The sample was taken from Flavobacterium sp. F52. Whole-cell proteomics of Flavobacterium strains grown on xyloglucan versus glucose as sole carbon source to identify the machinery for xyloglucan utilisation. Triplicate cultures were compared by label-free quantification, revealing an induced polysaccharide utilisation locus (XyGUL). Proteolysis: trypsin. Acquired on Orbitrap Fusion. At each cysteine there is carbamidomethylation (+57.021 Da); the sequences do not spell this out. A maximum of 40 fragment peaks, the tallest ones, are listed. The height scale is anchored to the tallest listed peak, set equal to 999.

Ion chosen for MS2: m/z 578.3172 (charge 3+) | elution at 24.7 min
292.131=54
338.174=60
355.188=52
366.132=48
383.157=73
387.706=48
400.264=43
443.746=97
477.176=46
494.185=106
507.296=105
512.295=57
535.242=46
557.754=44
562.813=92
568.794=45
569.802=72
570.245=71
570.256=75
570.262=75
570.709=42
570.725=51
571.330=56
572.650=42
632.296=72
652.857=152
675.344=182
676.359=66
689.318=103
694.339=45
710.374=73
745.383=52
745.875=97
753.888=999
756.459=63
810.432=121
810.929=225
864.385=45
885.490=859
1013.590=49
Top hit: LLSDYQKPLYSHIR 0.50; alternatively LISDYQKPLYSHIR 0.50
Ions assigned, assuming the first:
753.888  y12^2+
885.490  y7
810.929  y13^2+ iso1
652.857  y10^2+
810.432  y13^2+
494.185  int. SDYQ
507.296  y8^2+
562.813  y9-17^2+
710.374  y11^2+
512.295  y4
571.330  y9^2+
292.131  int. YQ
745.383  y12-17^2+
1013.590  y8
366.132  int. SDY
572.650  p-17^3+